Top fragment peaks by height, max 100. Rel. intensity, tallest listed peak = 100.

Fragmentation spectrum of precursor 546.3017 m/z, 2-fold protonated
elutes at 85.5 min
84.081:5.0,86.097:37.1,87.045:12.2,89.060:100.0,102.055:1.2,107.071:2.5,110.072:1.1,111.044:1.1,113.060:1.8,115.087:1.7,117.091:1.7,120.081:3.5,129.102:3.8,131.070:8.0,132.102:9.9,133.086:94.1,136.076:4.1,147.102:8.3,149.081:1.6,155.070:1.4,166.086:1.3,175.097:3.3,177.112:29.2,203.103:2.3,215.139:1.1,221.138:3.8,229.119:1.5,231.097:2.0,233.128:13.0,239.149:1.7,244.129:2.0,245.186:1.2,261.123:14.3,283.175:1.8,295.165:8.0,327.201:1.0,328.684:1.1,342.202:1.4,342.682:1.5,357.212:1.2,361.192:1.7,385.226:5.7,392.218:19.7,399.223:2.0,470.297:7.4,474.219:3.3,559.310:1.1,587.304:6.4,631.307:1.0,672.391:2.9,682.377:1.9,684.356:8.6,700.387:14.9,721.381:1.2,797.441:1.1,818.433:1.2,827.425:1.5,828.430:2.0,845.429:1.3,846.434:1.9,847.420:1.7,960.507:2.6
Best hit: TEKDLIPYL
Chance of being right: 0.99
Also possible: none close
Modifications: none
Chemical formula: C51H82N10O16
Calculated mass: 1090.5910 Da
Protein's organism: Homo sapiens
Order taken from the database: T1-E2, K3-D4
Peak identities:
* 86.10 = immonium L/I
* 392.22 = y3
* 700.39 = b6
* 132.10 = y1
* 295.17 = y2
* 470.30 = KDLI internal
* 587.30 = b5
* 84.08 = immonium K-NH3
* 136.08 = immonium Y
* 474.22 = b4
* 672.39 = a6
* 960.51 = b8
* 203.10 = a2
* 399.22 = b7^2
* 231.10 = b2
* 682.38 = b6-H2O
* 342.20 = DLI internal
* 102.06 = immonium E
* 357.21 = KDL internal
* 797.44 = b7
* 559.31 = a5

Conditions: Biological source: Homo sapiens. Recorded for this sample: strain: HMy2.C1R transfected with HLA-B*40:02; material: B lymphoblastoid cells; extract: HLA class I-bound peptides (W6/32 immunoaffinity, acid elution). There was no protease digestion in this experiment. Fragmentation was carried out by HCD, with Q Exactive as the instrument.